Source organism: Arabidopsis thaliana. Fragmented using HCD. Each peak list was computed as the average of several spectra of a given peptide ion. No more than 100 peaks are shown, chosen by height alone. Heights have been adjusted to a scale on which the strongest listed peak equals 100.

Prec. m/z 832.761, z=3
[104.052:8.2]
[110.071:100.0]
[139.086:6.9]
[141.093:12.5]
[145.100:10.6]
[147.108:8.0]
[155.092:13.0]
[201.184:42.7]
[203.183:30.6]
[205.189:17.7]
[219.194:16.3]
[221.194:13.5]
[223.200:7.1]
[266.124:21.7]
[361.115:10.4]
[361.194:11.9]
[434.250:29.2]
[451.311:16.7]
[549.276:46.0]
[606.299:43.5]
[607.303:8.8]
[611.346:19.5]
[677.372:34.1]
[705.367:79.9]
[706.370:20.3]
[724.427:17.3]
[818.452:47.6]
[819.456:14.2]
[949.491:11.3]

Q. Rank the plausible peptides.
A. (+304.21)-EDGVIMNDETVHQLC(+57.02)K(+304.21)
Chance of being right: 0.99

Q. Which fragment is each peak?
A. 451.311 = y1 | 611.346 = y2 | 724.427 = y3 | 434.250 = b1 | 549.276 = b2 | 606.299 = b3 | 705.367 = b4 | 818.452 = b5 | 949.491 = b6 | 677.372 = a4 | 266.124 = int HQ | 361.115 = int MND | 104.052 = immonium M | 110.071 = immonium H | 607.303 = b3 13C | 706.370 = b4 13C | 819.456 = b5 13C

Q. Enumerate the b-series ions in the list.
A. b1, b2, b3, b4, b5 and b6.

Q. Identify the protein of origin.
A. Delta-aminolevulinic acid dehydratase 1, chloroplastic (HEMB1, Q9SFH9), residues 237 to 252.